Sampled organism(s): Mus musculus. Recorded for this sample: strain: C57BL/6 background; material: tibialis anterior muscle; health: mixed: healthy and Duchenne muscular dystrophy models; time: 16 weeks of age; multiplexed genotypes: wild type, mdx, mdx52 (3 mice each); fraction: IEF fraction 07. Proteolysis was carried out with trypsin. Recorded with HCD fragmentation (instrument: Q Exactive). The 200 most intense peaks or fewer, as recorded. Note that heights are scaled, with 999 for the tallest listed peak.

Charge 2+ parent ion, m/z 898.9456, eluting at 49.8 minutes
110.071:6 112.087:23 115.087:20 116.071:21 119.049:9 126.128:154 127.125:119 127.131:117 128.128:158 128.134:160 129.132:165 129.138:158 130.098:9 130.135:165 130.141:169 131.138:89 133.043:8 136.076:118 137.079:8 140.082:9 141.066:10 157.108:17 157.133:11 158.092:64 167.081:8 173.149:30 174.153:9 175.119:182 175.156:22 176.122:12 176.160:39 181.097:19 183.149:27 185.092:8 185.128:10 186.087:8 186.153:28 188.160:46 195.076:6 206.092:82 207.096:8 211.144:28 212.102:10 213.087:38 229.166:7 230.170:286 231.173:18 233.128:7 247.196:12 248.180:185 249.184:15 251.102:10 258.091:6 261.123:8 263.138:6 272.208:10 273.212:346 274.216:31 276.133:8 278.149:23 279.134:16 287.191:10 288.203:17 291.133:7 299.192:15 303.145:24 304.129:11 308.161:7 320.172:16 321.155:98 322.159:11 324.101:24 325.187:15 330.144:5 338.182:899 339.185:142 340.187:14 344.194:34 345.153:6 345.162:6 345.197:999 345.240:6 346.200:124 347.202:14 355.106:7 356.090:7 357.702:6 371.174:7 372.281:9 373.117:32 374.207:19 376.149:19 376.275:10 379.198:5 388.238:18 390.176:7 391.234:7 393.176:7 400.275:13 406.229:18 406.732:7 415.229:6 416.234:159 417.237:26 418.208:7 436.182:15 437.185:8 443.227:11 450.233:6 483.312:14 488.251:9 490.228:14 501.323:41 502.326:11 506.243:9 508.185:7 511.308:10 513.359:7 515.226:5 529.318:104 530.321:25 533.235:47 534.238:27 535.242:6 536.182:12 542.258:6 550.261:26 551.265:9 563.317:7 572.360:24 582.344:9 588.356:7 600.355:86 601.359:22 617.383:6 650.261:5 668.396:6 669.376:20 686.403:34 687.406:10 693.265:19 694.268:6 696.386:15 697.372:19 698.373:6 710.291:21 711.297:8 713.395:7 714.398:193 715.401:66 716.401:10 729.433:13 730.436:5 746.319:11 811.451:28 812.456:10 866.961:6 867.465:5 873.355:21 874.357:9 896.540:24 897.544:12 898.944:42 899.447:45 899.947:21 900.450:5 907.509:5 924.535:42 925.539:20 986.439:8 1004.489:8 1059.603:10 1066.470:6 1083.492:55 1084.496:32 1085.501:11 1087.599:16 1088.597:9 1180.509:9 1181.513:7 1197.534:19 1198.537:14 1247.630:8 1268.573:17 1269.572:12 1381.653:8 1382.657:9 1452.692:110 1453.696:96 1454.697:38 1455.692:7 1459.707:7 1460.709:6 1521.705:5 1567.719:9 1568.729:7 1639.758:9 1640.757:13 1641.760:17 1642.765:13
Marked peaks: 175.119 y(1), 338.182 y(2), 550.261 y(4), 710.291 y(5), 873.355 y(6), 986.439 y(7), 1083.492 y(8), 1197.534 y(9), 1268.573 y(10), 1381.653 y(11), 1452.692 y(12), 345.197 b(1), 416.234 b(2), 529.318 b(3), 600.355 b(4), 714.398 b(5), 811.451 b(6), 924.535 b(7), 1087.599 b(8), 1247.630 b(9), 1459.707 b(11), 157.108 y(1)-H2O, 158.092 y(1)-NH3, 320.172 y(2)-H2O, 321.155 y(2)-NH3, 436.182 y(3)-NH3, 533.235 y(4)-NH3, 693.265 y(5)-NH3, 1066.470 y(8)-NH3, 1180.509 y(9)-NH3, 511.308 b(3)-H2O, 582.344 b(4)-H2O, 696.386 b(5)-H2O, 697.372 b(5)-NH3, 907.509 b(7)-NH3, 388.238 a(2), 501.323 a(3), 572.360 a(4), 686.403 a(5), 896.540 a(7), 1059.603 a(8), 898.944 precursor++, 157.133 int. AL-CO, 183.149 int. PL-CO, 185.092 int. PD-CO, 185.128 int. AL, 186.087 int. AN, 211.144 int. PL, 212.102 int. NP, 213.087 int. PD, 258.091 int. C[Carbamidomethyl]P, 324.101 int. YC[Carbamidomethyl], 325.187 int. NPL, 373.117 int. C[Carbamidomethyl]PD, 374.207 int. PLY, 376.149 int. PDY, 437.185 int. LYC[Carbamidomethyl], 488.251 int. NPLY, 534.238 int. PLYC[Carbamidomethyl], 536.182 int. YC[Carbamidomethyl]PD, 746.319 int. PLYC[Carbamidomethyl]PD, 112.087 Imm-R-NH3, 133.043 Imm-C(cam), 136.076 Imm-Y, 230.170 whole tag, 126.128 reporter ion, 127.125 reporter ion, 127.131 reporter ion, 128.128 reporter ion, 128.134 reporter ion, 129.132 reporter ion, 129.138 reporter ion, 130.135 reporter ion, 130.141 reporter ion, 131.138 reporter ion, 137.079 Imm-Y isotope, 176.122 y(1) isotope, 231.173 whole tag isotope, 322.159 y(2)-NH3 isotope, 339.185 y(2) isotope, 340.187 y(2) 2nd isotope, 346.200 b(1) isotope, 347.202 b(1) 2nd isotope, 417.237 b(2) isotope, 502.326 a(3) isotope, 530.321 b(3) isotope, 535.242 int. PLYC[Carbamidomethyl] isotope, 551.265 y(4) isotope, 601.359 b(4) isotope, 687.406 a(5) isotope, 694.268 y(5)-NH3 isotope, 698.373 b(5)-NH3 isotope, 711.297 y(5) isotope, 715.401 b(5) isotope, 716.401 b(5) 2nd isotope, 812.456 b(6) isotope, 874.357 y(6) isotope, 897.544 a(7) isotope, 899.447 precursor++ isotope, 899.947 precursor++ 2nd isotope, 900.450 precursor++ 3rd isotope, 925.539 b(7) isotope, 1084.496 y(8) isotope, 1085.501 y(8) 2nd isotope, 1088.597 b(8) isotope, 1181.513 y(9)-NH3 isotope, 1198.537 y(9) isotope, 1269.572 y(10) isotope, 1382.657 y(11) isotope, 1453.696 y(12) isotope, 1454.697 y(12) 2nd isotope, 1455.692 y(12) 3rd isotope, 1460.709 b(11) isotope
Ranked matches:
- [TMT6plex]-N[Deamidated]ALANPLYC[Carbamidomethyl]PDYR - 0.99
Modifications: a TMT 6/10/11-plex tag on the N-terminus, deamidation on N1 and carbamidomethylation on C9; Chemical formula: C77[13C]4H122N19[15N]O24S; Error: +0.0 ppm; Cleavages seen: 11 of 12; Organism: Mus musculus